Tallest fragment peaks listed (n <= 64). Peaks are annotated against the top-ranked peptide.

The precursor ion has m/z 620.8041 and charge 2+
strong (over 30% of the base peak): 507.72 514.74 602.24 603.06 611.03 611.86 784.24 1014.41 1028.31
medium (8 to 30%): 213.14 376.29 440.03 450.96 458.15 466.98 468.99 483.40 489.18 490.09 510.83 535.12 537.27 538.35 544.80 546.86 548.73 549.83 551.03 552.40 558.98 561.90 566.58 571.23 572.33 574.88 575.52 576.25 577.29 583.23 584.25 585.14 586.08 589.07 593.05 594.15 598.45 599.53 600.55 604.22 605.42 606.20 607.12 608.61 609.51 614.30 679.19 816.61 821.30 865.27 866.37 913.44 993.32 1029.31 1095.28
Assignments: y8 at 1028.31; precursor-18^2 at 611.86; y8^2 at 514.74; y7 at 865.27; y8 M+1 at 1029.31; y6 at 679.19; b3 at 376.29; b2 at 213.14; y5 at 551.03; b6 at 821.30; y7 M+1 at 866.37; y9^2 at 571.23
Matches:
1) VIYWQMTGDK, 98%
Mods: none
Calculated mass: 1239.5958 Da
Mass error: -1.7 ppm
Bonds covered: 6 of 9
Protein's organism: Escherichia coli
Observed mass: 1239.594 Da

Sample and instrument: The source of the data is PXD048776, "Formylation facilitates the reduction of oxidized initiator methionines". Sample organism: Escherichia coli. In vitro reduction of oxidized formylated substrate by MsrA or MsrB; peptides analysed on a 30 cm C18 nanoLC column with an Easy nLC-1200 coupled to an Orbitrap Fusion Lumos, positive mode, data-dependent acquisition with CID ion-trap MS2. The proteins were cleaved with trypsin. Dissociation method: CID. Fragment tolerance: 0.5 m/z.